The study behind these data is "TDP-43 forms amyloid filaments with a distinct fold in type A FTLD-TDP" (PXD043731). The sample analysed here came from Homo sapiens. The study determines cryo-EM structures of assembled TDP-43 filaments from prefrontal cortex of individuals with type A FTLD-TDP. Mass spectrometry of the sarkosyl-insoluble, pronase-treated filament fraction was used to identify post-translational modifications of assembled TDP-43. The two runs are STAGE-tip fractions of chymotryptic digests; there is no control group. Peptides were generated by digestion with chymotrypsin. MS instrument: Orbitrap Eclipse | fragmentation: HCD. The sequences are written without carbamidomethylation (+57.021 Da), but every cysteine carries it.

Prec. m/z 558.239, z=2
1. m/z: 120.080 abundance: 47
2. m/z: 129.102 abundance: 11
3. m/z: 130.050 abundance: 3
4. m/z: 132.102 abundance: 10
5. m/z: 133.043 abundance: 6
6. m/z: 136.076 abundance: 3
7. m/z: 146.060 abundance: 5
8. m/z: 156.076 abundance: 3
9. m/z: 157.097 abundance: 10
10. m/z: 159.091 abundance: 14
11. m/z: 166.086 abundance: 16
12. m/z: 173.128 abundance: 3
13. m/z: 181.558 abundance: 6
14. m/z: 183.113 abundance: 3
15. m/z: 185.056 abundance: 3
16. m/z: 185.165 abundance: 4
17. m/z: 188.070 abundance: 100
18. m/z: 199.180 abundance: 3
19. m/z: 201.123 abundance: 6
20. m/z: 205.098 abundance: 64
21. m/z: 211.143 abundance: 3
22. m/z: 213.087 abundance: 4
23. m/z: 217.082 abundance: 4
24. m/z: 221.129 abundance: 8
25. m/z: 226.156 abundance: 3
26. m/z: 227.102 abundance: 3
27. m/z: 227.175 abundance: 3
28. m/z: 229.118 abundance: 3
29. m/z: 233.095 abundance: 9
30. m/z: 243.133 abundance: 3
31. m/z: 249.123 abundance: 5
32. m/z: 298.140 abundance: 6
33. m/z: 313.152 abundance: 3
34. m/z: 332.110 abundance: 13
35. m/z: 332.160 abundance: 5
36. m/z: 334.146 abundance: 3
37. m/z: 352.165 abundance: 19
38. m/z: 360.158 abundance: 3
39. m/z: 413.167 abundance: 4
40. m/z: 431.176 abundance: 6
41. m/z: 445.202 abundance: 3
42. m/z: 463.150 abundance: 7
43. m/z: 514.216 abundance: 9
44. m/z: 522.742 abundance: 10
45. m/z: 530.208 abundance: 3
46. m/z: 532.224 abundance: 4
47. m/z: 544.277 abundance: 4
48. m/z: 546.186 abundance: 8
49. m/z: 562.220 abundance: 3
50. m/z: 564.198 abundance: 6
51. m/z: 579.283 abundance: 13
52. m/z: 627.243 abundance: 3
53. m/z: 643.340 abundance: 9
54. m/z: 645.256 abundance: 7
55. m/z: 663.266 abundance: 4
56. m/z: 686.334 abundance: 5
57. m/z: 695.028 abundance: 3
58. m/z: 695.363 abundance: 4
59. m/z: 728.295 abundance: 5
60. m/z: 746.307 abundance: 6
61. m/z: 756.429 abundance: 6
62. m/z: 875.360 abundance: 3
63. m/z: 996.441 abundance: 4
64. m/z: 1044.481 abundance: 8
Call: TMTDDVTFW
How sure: 99%
Runners-up: none in contention
Modifications: none
Calculated mass: 1114.4641 Da
Explained intensity: 38%
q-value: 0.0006
Neutral mass: 1114.463 Da
Cleavage: one end was not made by the enzyme
Order not fixed by the main ion series: T1-M2
Matched peaks:
1. m/z: 120.080 abundance: 47 ann: immonium F
2. m/z: 129.102 abundance: 11 ann: unassigned
3. m/z: 130.050 abundance: 3 ann: unassigned
4. m/z: 132.102 abundance: 10 ann: unassigned
5. m/z: 133.043 abundance: 6 ann: unassigned
6. m/z: 136.076 abundance: 3 ann: unassigned
7. m/z: 146.060 abundance: 5 ann: unassigned
8. m/z: 156.076 abundance: 3 ann: unassigned
9. m/z: 157.097 abundance: 10 ann: unassigned
10. m/z: 159.091 abundance: 14 ann: immonium W
11. m/z: 166.086 abundance: 16 ann: unassigned
12. m/z: 173.128 abundance: 3 ann: unassigned
13. m/z: 181.558 abundance: 6 ann: unassigned
14. m/z: 183.113 abundance: 3 ann: unassigned
15. m/z: 185.056 abundance: 3 ann: unassigned
16. m/z: 185.165 abundance: 4 ann: unassigned
17. m/z: 188.070 abundance: 100 ann: unassigned
18. m/z: 199.180 abundance: 3 ann: unassigned
19. m/z: 201.123 abundance: 6 ann: unassigned
20. m/z: 205.098 abundance: 64 ann: y1
21. m/z: 211.143 abundance: 3 ann: unassigned
22. m/z: 213.087 abundance: 4 ann: unassigned
23. m/z: 217.082 abundance: 4 ann: unassigned
24. m/z: 221.129 abundance: 8 ann: unassigned
25. m/z: 226.156 abundance: 3 ann: unassigned
26. m/z: 227.102 abundance: 3 ann: unassigned
27. m/z: 227.175 abundance: 3 ann: unassigned
28. m/z: 229.118 abundance: 3 ann: unassigned
29. m/z: 233.095 abundance: 9 ann: b2
30. m/z: 243.133 abundance: 3 ann: unassigned
31. m/z: 249.123 abundance: 5 ann: unassigned
32. m/z: 298.140 abundance: 6 ann: unassigned
33. m/z: 313.152 abundance: 3 ann: unassigned
34. m/z: 332.110 abundance: 13 ann: int TDD
35. m/z: 332.160 abundance: 5 ann: unassigned
36. m/z: 334.146 abundance: 3 ann: b3
37. m/z: 352.165 abundance: 19 ann: y2
38. m/z: 360.158 abundance: 3 ann: unassigned
39. m/z: 413.167 abundance: 4 ann: unassigned
40. m/z: 431.176 abundance: 6 ann: int TDDV
41. m/z: 445.202 abundance: 3 ann: unassigned
42. m/z: 463.150 abundance: 7 ann: int MTDD
43. m/z: 514.216 abundance: 9 ann: unassigned
44. m/z: 522.742 abundance: 10 ann: unassigned
45. m/z: 530.208 abundance: 3 ann: unassigned
46. m/z: 532.224 abundance: 4 ann: unassigned
47. m/z: 544.277 abundance: 4 ann: unassigned
48. m/z: 546.186 abundance: 8 ann: b5-H2O
49. m/z: 562.220 abundance: 3 ann: unassigned
50. m/z: 564.198 abundance: 6 ann: b5
51. m/z: 579.283 abundance: 13 ann: unassigned
52. m/z: 627.243 abundance: 3 ann: unassigned
53. m/z: 643.340 abundance: 9 ann: unassigned
54. m/z: 645.256 abundance: 7 ann: b6-H2O
55. m/z: 663.266 abundance: 4 ann: b6
56. m/z: 686.334 abundance: 5 ann: unassigned
57. m/z: 695.028 abundance: 3 ann: unassigned
58. m/z: 695.363 abundance: 4 ann: unassigned
59. m/z: 728.295 abundance: 5 ann: unassigned
60. m/z: 746.307 abundance: 6 ann: b7-H2O
61. m/z: 756.429 abundance: 6 ann: unassigned
62. m/z: 875.360 abundance: 3 ann: unassigned
63. m/z: 996.441 abundance: 4 ann: unassigned
64. m/z: 1044.481 abundance: 8 ann: unassigned